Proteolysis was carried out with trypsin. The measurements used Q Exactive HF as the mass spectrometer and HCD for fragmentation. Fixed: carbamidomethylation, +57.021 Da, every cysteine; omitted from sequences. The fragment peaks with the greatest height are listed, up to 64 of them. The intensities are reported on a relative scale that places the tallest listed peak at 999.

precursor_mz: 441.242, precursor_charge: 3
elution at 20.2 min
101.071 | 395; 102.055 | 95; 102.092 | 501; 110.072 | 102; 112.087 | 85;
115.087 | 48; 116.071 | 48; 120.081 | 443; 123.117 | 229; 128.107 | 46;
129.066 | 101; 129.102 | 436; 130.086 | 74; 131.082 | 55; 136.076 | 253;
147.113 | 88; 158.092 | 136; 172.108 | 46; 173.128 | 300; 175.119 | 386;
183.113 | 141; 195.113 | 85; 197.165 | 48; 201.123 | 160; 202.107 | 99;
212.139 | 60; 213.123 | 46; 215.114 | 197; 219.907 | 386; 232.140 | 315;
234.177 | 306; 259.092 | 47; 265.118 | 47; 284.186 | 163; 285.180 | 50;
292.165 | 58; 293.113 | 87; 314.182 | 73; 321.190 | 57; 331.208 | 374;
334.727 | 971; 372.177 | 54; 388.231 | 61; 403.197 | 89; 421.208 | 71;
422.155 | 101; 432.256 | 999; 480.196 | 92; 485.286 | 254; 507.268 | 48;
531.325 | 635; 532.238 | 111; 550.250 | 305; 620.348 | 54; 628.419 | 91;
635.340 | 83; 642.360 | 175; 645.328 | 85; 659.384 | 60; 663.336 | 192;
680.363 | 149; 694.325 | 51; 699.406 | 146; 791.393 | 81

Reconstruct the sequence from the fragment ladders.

The precursor appears at m/z 441.242 with charge 3+; its neutral mass is 1320.704 Da.

y ladder as read from the C-terminus, with water plus a proton (19.018) as the base:
y1 175.119: +156.101 = R
y2 232.140: +57.021 = G
y3 331.208: +99.068 = V
y4 432.256: +101.048 = T
y5 531.325: +99.069 = V
y6 659.384: +128.059 = Q
Between the last y ion and the whole peptide (MH+): 662.33 = residues not identified by this step

b series read N-terminus first; origin at a proton (1.007):
b2 292.165: +291.158 = a gap, perhaps K + Y
b3 421.208: +129.043 = E
b4 550.250: +129.042 = E
b5 663.336: +113.086 = L/I
b6 791.393: +128.057 = Q

From these steps alone: <gap 291.158>EELQVTVGR. I and L are not distinguished.

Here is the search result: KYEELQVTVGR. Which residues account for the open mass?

291.158 = KY (calculated 291.158)
Its calculated mass is 1320.704 Da, and the precursor gives 1320.704.

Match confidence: 99%
Fragment ions: {"Imm-Q": 101.071, "Imm-E": 102.055, "Imm-R-NH3": 112.087, "Imm-Y": 136.076, "y1-NH3": 158.092, "internal VT-CO": 173.128, "y1": 175.119, "internal VT-H2O": 183.113, "internal VT": 201.123, "y2-NH3": 215.114, "y2": 232.140, "internal EE": 259.092, "internal YE-CO": 265.118, "b2": 292.165, "internal YE": 293.113, "y3-NH3": 314.182, "y6-H2O(2+)": 321.190, "y3": 331.208, "internal EEL": 372.177, "b3-H2O": 403.197, "b3": 421.208, "internal YEE": 422.155, "y4": 432.256, "y9-NH3(2+)": 507.268, "y5": 531.325, "b4-H2O": 532.238, "b4": 550.250, "a5": 635.340, "y6-NH3": 642.360, "b5-H2O": 645.328, "y6": 659.384, "b5": 663.336, "b6": 791.393}